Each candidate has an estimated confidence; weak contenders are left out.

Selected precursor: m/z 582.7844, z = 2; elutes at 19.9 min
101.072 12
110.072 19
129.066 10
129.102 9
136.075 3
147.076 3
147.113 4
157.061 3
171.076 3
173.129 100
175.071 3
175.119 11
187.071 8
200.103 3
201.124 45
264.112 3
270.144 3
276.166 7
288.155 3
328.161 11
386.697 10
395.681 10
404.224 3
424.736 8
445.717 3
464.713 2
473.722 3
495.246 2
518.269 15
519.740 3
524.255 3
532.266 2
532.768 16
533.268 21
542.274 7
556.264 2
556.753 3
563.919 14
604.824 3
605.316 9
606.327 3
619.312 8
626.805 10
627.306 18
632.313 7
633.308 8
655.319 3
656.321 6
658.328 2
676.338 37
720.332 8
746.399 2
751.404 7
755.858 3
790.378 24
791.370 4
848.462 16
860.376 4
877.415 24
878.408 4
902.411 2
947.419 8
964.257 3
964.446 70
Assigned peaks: 173.129 is a2+, 964.446 is y9+, 201.124 is b2+, 676.338 is y6+, 790.378 is y7+, 877.415 is y8+, 518.269 is y4+, 101.072 is immonium Q, 175.119 is y1+, 947.419 is y9-NH3+, 619.312 is y5+, 276.166 is y2+, 157.061 is int(SS-H2O), 404.224 is y3+, 288.155 is b3+, 175.071 is int(SS), 473.722 is y9-H2O++, 270.144 is b3-H2O+, 147.076 is int(SS-CO), 658.328 is y6-H2O+
Ranking:
1) SLSSNGTNQTR (almost certain)
Mods: none | Precursor mass error: +1.0 ppm | Explained intensity: 56% | Protein: E3 ubiquitin-protein ligase MYCBP2 (MYCBP2, O75592) | Protein positions: 1864-1874 | Order not fixed by the main ion series: S1-L2

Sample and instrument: The sample was sourced from Homo sapiens. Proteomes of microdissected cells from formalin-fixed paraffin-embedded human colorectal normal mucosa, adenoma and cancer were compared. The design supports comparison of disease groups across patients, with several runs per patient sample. Fragmentation type: HCD.